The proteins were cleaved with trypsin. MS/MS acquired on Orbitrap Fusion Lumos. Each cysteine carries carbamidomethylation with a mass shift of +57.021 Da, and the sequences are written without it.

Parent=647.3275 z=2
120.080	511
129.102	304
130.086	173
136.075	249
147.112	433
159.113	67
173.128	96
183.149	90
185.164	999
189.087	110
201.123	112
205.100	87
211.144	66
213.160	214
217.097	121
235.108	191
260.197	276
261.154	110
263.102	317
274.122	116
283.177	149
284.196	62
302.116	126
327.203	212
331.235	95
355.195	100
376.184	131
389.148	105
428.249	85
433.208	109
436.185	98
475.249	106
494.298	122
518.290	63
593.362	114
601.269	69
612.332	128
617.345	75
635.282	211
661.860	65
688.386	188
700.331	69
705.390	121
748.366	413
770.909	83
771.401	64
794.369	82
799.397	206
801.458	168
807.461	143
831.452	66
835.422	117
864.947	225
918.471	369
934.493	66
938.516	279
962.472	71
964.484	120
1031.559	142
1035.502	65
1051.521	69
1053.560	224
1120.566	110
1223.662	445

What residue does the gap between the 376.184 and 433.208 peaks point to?
Delta = 57.024; match: glycine (G) (residue mass 57.021).

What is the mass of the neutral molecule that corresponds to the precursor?
Computed: 1292.640 Da. Method: (m/z − 1.00728) × 2.

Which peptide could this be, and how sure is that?
FDLGIICVDNK
Estimated confidence: 99%

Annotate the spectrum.
120.080	F immonium
147.112	y(1)
748.366	y(6)
918.471	b(8)
263.102	b(2)
129.102	y(1)-H2O
635.282	y(5)
235.108	a(2)
130.086	y(1)-NH3
1031.559	y(9)
376.184	b(3)
261.154	y(2)
433.208	b(4)
475.249	y(4)
284.196	LGI internal
Probably co-isolated: VISTMSVGIDHLALDEIK, 3+, precursor 647.68. Ions: b(2) 213.160, y(2) 260.197, y(5) 617.345, y(6) 688.386, y(9) 1053.560, y(11) 1223.662